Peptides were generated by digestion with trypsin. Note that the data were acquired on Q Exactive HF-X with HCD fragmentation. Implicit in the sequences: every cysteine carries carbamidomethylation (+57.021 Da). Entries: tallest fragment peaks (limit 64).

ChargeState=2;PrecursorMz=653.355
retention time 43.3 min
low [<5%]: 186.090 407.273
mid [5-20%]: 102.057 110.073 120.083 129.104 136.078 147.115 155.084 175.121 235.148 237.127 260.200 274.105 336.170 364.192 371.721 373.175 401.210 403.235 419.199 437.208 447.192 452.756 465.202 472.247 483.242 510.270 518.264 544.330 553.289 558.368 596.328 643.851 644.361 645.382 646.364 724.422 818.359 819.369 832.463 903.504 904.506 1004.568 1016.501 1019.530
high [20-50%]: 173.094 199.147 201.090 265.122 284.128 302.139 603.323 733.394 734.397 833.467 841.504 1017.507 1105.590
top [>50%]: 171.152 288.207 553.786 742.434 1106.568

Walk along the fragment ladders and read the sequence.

Neutral mass 1304.695 Da (precursor m/z 653.355, 2+).

y ladder from the C-terminus, baseline water + proton = 19.018:
y1 147.115: +128.097 = K
y2 260.200: +113.085 = L/I
y3 407.273: +147.073 = F
y4 544.330: +137.057 = H
y5 645.382: +101.052 = T
y6 742.434: +97.052 = P
y7 841.504: +99.070 = V
y8 1004.568: +163.064 = Y
Last y ion to whole peptide (MH+): 301.13 = an unresolved gap

b series, read from the N-terminus, starting from a proton (1.007):
b2 201.090: +200.083 = a gap, perhaps A + E
b3 302.139: +101.049 = T
b4 465.202: +163.063 = Y

Partial sequence: [200.083 Da]TYVPTHFLK. Any L could be I.

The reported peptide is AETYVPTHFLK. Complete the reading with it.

200.083 = AE (calculated 200.080)
Peptide mass: 1304.676 Da (calculated).

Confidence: 99%
Assignments:
742.434: y(6)
201.090: b(2)
302.139: b(3)
173.094: a(2)
841.504: y(7)
284.128: b(3)-18
447.192: b(4)-18
1004.568: y(8)
136.078: imm(Y)
483.242: internal PTHF
596.328: internal PTHFL
147.115: y(1)
129.104: y(1)-18
544.330: y(4)
465.202: b(4)
120.083: imm(F)
437.208: a(4)
371.721: y(6)^2
364.192: internal TYV
724.422: y(6)-18
110.073: imm(H)
102.057: imm(E)
645.382: y(5)
336.170: internal PTH
260.200: y(2)
407.273: y(3)